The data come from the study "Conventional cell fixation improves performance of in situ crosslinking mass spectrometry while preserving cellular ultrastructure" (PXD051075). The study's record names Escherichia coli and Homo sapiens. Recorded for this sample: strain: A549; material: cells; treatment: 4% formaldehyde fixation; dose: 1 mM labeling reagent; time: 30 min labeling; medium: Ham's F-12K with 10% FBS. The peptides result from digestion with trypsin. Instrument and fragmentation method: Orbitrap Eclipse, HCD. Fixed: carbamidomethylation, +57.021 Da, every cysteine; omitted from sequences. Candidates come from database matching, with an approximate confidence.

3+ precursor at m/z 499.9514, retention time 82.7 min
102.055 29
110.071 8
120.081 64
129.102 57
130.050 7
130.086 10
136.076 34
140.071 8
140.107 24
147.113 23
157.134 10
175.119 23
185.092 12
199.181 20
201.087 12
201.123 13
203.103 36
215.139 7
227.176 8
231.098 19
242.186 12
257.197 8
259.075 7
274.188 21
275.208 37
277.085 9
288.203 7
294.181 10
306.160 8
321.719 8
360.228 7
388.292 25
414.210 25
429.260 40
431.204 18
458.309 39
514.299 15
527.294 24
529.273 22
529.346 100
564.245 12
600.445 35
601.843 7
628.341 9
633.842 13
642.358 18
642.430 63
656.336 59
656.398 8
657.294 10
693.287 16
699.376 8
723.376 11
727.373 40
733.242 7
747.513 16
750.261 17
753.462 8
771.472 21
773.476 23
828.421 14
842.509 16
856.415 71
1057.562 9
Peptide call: RQELEAELAK(prop)VR, 0.90
PTMs: propionylation on K10
Error: +0.9 ppm
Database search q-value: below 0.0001
From protein: Plectin (PLEC, Q15149)
Position in protein: 1887-1898
Organism: Homo sapiens
Measured neutral mass: 1496.832 Da
Explained peaks: imm E 102.055, y1 175.119, y2 274.188, y5 2+ 321.719, b3 414.210, y3 458.309, b4 527.294, y4 529.346, a5 628.341, y5 642.430, b5 656.336, a6 699.376, b6 727.373, y6-H2O 753.462, y6 771.472, a7 828.421, y7 842.509, b7 856.415